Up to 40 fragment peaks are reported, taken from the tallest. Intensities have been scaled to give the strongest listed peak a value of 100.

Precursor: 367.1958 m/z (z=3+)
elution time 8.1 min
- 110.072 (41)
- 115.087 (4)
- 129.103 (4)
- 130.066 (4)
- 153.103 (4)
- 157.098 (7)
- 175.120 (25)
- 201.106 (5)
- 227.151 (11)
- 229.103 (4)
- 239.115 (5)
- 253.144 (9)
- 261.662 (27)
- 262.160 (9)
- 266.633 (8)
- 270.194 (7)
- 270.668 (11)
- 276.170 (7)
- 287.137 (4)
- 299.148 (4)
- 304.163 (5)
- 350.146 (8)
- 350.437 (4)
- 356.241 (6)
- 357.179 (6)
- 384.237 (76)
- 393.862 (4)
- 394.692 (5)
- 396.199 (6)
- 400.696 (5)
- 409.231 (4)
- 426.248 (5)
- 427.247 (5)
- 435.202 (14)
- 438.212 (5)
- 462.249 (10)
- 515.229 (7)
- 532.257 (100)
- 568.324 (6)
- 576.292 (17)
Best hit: LRNPSPMER
P(correct): 0.99
Monoisotopic mass: 1098.5604 Da
Error: +4.7 ppm
Intensity explained: 54%
Bond coverage: 6 of 8
Source protein: Meiotic sister-chromatid recombination protein 6, mitochondrial (MSC6, Q08818)
Position in protein: 93-101
Protein's organism: Saccharomyces cerevisiae
Measured neutral mass: 1098.566 Da
Residues the ladder does not order: L1-R2, P4-S5
Annotated peaks:
175.12,y1
201.11,internal PM-CO
229.10,internal PM
266.63,y4++
270.19,b2
287.14,y2-NH3
304.16,y2
356.24,a3
384.24,b3
435.20,y3
515.23,y4-NH3
532.26,y4
568.32,b5

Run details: Sampled organism(s): Saccharomyces cerevisiae. The sample: material: mitochondria; genotype: fmp40 deletion; method: Orbitrap Exploris 480, DDA positive mode. Digestion protease: trypsin. Peptides were fragmented with HCD.